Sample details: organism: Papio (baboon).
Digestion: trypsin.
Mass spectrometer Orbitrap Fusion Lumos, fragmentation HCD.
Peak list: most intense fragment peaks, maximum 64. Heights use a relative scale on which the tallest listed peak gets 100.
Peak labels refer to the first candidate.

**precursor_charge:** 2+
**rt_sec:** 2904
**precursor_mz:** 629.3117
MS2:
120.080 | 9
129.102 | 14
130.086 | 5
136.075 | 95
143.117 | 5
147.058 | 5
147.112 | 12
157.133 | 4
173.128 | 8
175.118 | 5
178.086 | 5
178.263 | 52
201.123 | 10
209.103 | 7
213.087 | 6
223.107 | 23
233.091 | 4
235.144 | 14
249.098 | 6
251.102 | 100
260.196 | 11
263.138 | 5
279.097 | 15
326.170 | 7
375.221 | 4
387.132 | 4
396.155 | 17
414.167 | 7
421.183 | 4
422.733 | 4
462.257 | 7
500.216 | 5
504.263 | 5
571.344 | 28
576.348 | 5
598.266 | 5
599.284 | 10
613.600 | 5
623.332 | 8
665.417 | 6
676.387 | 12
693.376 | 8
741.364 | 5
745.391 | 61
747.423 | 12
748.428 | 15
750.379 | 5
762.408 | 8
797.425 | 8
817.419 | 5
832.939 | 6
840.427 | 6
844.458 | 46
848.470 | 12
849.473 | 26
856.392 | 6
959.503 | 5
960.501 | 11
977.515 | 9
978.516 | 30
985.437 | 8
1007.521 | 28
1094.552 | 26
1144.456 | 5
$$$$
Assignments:
129.102  y1-H2O
130.086  y1-NH3
136.075  imm(Y)
147.112  y1
213.087  int(PD)
223.107  a2
233.091  b2-H2O
235.144  int(YV-CO)
251.102  b2
263.138  int(YV)
326.170  int(PDL)
387.132  int(C[+71.0371]PD)
396.155  b3-H2O
414.167  b3
422.733  y7++
500.216  int(C[+71.0371]PDL)
504.263  y8++
571.344  y5
745.391  y6
844.458  y7
1007.521  y8
1094.552  y9
First choice: YSYVC[+71.0371]PDLVK, probability 0.90
Error: -1.8 ppm
Explained intensity: 56%
Cleavages seen: 6 of 9
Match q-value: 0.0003